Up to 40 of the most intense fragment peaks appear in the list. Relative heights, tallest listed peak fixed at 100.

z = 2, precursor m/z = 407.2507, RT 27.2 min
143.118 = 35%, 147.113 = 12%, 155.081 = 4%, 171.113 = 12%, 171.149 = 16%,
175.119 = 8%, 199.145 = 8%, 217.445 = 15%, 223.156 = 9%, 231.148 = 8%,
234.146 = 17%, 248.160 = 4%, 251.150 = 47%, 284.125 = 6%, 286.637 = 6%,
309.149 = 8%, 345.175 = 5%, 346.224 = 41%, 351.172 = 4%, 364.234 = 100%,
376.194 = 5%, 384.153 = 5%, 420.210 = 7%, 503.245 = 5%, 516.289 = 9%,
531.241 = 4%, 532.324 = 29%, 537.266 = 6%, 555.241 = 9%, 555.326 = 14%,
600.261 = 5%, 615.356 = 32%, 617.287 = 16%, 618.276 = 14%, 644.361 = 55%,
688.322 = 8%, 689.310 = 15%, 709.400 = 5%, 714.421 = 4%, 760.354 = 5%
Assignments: y1 = 175.12; y4 = 516.29; y5 = 615.36; y6 = 714.42; b2 = 199.15; a2 = 171.15
Best hit: VVVNVQR
Est. probability: 0.90
Modifications: none | Chemical formula: C35H64N12O10 | Precursor mass error: +0.0 ppm | Explained intensity: 12% | Bonds covered: 4 of 6 | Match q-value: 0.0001 | Protein: Ras GTPase-activating protein 4B (RASA4B, A0A3Q1MDD9) | Position in protein: 215-221 | Taxon: Bos taurus | Precursor neutral mass: 812.487 Da

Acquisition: Source species: Bos taurus. Sample conditions: material: hypothalamic arcuate nucleus. For digestion, trypsin was used. Instrument = Q Exactive HF; fragmentation = HCD.